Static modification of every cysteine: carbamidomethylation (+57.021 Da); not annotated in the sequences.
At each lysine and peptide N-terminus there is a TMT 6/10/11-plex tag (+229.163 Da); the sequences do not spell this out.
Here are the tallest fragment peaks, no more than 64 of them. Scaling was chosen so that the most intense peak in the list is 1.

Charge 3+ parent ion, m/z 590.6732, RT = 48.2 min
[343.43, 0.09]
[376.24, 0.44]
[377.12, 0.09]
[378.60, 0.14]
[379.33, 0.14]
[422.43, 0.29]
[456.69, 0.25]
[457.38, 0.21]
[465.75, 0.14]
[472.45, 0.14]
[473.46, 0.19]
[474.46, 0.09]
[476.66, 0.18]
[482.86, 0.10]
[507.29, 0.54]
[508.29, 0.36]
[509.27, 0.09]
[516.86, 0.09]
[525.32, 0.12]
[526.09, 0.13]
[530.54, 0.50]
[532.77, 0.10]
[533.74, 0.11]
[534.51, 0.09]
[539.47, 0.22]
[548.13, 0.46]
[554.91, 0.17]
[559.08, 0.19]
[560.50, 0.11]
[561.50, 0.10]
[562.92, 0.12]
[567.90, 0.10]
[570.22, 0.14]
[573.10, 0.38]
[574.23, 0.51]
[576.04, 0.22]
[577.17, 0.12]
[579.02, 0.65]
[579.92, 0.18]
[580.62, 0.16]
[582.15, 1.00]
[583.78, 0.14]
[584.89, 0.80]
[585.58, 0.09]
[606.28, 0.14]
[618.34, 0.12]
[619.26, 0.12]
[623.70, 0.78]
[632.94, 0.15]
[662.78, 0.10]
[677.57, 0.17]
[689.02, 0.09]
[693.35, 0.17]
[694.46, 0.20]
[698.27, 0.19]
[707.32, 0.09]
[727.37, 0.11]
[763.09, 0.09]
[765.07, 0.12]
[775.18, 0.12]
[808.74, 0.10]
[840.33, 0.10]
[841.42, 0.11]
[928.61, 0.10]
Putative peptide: ILYHSSFSVMK
Probability: 99%
Modified residues: only the fixed ones
Precursor mass error: +1.5 ppm
Matched intensity: 25%
Backbone bonds with an ion: 6 of 10
Taxon: Mus musculus
Residues the ladder does not order: I1-S5
What each peak is:
376.24 y1
377.12 y1 iso1
422.43 b5^2+
465.75 b6^2+
507.29 y2
530.54 b7-H2O^2+
539.47 b7^2+
584.89 prec-H2O^3+
606.28 y3
693.35 y4
840.33 y5

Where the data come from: Organism(s): Mus musculus. Recorded for this sample: material: liver; strain: Collaborative Cross inbred strains (mixed); mixed: 10 Collaborative Cross mice of both sexes plus pooled reference channel. Proteins were cut into peptides with trypsin. Fragment spectra were generated by CID and measured on Orbitrap Fusion Lumos. Expect fragment mass errors of up to 0.5 m/z.